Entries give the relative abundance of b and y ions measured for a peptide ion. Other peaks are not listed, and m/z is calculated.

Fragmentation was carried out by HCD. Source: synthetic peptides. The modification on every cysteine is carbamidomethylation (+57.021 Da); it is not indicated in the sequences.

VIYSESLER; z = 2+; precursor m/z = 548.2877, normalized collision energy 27
996.500 | 5% <y8>; 883.416 | 100% <y7>; 720.352 | 25% <y6>; 633.320 | 8% <y5>; 592.298 | 1% <b5>; 504.278 | 7% <y4>; 498.753 | 1% <y8^2+>; 463.255 | 1% <b4>; 442.211 | 6% <y7^2+>; 417.246 | 1% <y3>;
376.223 | 2% <b3>; 360.680 | 1% <y6^2+>; 304.162 | 1% <y2>; 213.160 | 25% <b2>; 175.119 | 2% <y1>

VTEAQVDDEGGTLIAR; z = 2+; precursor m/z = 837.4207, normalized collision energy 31
1473.718 | 8% <y14>; 1344.675 | 21% <y13>; 1273.638 | 26% <y12>; 1145.580 | 69% <y11>; 1046.511 | 100% <y10>; 931.484 | 35% <y9>; 816.457 | 27% <y8>; 687.415 | 38% <y7>; 637.323 | 5% <y12^2+>; 630.393 | 10% <y6>;
628.330 | 14% <b6>; 529.262 | 24% <b5>; 472.324 | 5% <y4>; 401.203 | 22% <b4>; 359.240 | 11% <y3>; 330.166 | 16% <b3>; 246.156 | 21% <y2>; 201.123 | 23% <b2>; 175.119 | 14% <y1>

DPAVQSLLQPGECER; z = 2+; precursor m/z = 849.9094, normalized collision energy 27
1486.732 | 1% <y13>; 1415.695 | 4% <y12>; 1316.626 | 30% <y11>; 1188.568 | 24% <y10>; 1101.536 | 11% <y9>; 1049.563 | 1% <b10>; 988.452 | 32% <y8>; 952.510 | 18% <b9>; 875.368 | 35% <y7>; 824.451 | 23% <b8>;
792.396 | 2% <y14^2+>; 747.309 | 100% <y6>; 711.367 | 14% <b7>; 708.351 | 1% <y12^2+>; 658.817 | 3% <y11^2+>; 598.283 | 9% <b6>; 593.235 | 1% <y4>; 511.251 | 14% <b5>; 464.192 | 4% <y3>; 383.193 | 25% <b4>;
304.162 | 1% <y2>; 284.124 | 39% <b3>; 213.087 | 6% <b2>; 175.119 | 2% <y1>

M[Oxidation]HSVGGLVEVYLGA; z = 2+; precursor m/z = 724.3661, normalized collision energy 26
1301.656 | 2% <b12>; 1188.572 | 56% <b11>; 1025.508 | 89% <b10>; 926.440 | 53% <b9>; 797.397 | 18% <b8>; 698.329 | 12% <b7>; 679.842 | 4% <b13^2+>; 651.335 | 13% <y6>; 651.332 | 13% <b12^2+>; 594.790 | 46% <b11^2+>;
522.292 | 4% <y5>; 513.258 | 100% <b10^2+>; 471.202 | 2% <b4>; 463.724 | 58% <b9^2+>; 423.224 | 18% <y4>; 399.202 | 8% <b8^2+>; 285.102 | 3% <b2>; 260.160 | 24% <y3>; 147.076 | 4% <y2>

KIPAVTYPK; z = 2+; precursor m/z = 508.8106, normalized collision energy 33
888.519 | 5% <y8>; 775.435 | 100% <y7>; 773.456 | 1% <b7>; 678.382 | 16% <y6>; 607.345 | 14% <y5>; 508.277 | 15% <y4>; 444.763 | 1% <y8^2+>; 407.229 | 15% <y3>; 388.221 | 45% <y7^2+>; 244.166 | 34% <y2>;
242.186 | 12% <b2>; 147.113 | 4% <y1>